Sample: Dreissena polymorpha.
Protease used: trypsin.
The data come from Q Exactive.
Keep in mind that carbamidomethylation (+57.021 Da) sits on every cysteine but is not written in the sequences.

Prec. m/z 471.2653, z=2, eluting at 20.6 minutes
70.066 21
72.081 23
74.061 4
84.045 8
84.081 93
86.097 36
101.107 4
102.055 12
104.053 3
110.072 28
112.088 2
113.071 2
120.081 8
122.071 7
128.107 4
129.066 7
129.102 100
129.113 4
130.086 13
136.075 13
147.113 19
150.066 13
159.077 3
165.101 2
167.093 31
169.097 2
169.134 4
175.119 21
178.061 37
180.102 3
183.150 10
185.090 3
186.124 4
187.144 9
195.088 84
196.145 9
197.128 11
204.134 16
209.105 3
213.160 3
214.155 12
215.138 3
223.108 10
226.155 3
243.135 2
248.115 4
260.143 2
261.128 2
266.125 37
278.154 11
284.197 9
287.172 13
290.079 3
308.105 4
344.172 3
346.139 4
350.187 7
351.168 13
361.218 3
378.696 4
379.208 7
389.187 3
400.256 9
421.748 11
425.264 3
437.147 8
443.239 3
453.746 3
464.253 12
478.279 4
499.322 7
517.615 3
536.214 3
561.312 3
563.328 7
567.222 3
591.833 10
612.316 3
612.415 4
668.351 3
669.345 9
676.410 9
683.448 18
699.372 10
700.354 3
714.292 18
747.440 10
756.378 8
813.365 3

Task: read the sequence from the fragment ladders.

The precursor's neutral mass is 940.516 Da, given m/z 471.2653 and charge 2+.

y ladder (C-terminus first), start = water + proton (19.018):
y1 147.113: +128.095 = K
y2 204.134: +57.021 = G
y3 351.168: +147.034 = M(+15.99)
y4 464.253: +113.085 = L/I
y5 563.328: +99.075 = V
y6 676.410: +113.082 = L/I
y7 747.440: +71.030 = A
From the last y ion to the whole peptide (MH+): 194.08 = a gap, perhaps G + H

b ladder (N-terminus first), start = proton (1.007):
b2 195.088: +194.081 = a gap, perhaps G + H
b3 266.125: +71.037 = A
b4 379.208: +113.083 = L/I
b5 478.279: +99.071 = V

Putting the steps together: (194.081 Da)ALVLM[Oxidation]GK. This is not a full sequence. L = Leu or Ile.

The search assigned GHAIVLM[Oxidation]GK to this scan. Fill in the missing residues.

The gap of 194.081 is GH, calculated 194.080.
Peptide mass: 940.516 Da (calculated).

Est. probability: 99%
Explained peaks: y1 +K (147.11), y2 +G (204.13), y3 +M[Oxidation] (351.17), y4 +L (464.25), y5 +V (563.33), y6 +I (676.41), y7 +A (747.44), b2 +GH (195.09), b3 +A (266.13), b4 +I (379.21), b5 +V (478.28), y1-H2O (129.10), y1-NH3 (130.09), y2-H2O (186.12), y3-CH4SO (287.17), y4-CH4SO (400.26), y5-CH4SO (499.32), y7-CH4SO (683.45), b3-H2O (248.12), a2 (167.09), internal AIV (284.20), imm(V) (72.08), imm(K-NH3) (84.08), imm(L/I) (86.10), imm(K) (101.11), imm(M) (104.05), imm(H) (110.07)